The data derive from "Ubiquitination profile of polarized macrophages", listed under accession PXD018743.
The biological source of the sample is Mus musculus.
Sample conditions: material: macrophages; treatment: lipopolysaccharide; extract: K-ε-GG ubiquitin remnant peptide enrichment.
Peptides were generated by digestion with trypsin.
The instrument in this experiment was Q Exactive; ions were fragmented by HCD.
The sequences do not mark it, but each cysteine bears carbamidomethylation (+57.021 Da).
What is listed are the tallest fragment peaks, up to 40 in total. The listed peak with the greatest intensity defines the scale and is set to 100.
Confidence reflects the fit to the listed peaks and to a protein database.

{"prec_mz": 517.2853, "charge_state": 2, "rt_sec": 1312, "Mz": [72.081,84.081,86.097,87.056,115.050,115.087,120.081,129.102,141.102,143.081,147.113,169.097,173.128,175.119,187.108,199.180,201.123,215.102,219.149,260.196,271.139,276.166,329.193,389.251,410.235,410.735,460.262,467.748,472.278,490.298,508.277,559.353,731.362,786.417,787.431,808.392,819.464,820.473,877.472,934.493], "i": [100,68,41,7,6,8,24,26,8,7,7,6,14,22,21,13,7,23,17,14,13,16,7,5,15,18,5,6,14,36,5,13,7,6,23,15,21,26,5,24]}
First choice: VDSK[GG]TLTR
Posterior probability: 0.99
Modifications: a diglycine remnant of ubiquitin on K4; Monoisotopic mass: 1032.5564 Da; Precursor mass error: -0.3 ppm; Backbone bonds with an ion: 6 of 7; Protein: BOS complex subunit NCLN (Ncln, Q8VCM8); Location: 406-413; Precursor neutral mass: 1032.556 Da; Order not fixed by the main ion series: S3-K4
Peaks accounted for:
72.081,immonium V
86.097,immonium L/I
175.119,y1+
187.108,a2+
215.102,b2+
276.166,y2+
389.251,y3+
410.235,y6++
467.748,y7++
490.298,y4+
508.277,parent-H2O++
819.464,y6+
934.493,y7+